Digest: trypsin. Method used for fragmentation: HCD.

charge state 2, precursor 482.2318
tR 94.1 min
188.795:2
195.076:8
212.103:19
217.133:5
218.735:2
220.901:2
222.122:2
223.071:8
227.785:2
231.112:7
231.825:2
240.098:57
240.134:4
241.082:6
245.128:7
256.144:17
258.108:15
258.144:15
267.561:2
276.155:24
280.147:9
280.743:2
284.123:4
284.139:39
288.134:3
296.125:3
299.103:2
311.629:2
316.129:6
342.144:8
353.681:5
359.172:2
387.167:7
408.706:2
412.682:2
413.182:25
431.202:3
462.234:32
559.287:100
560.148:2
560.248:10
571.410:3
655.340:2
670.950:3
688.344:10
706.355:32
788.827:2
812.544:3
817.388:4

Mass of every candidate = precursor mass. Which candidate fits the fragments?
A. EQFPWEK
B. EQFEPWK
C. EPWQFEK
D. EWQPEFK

Choose A, EQFPWEK.

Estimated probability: 0.98
Peak labels: 217.13 = internal FP-CO; 240.10 = b2-H2O; 241.08 = b2-NH3; 245.13 = internal FP; 256.14 = internal PW-CO; 258.11 = b2; 258.14 = y2-H2O; 276.16 = y2; 280.15 = y4²⁺; 284.14 = internal PW; 288.13 = internal WE-CO; 316.13 = internal WE; 353.68 = y5²⁺; 387.17 = b3-H2O; 408.71 = y6-H2O²⁺; 413.18 = internal PWE; 462.23 = y3; 559.29 = y4; 560.25 = internal FPWE; 688.34 = y5-H2O; 706.36 = y5; 817.39 = y6-NH3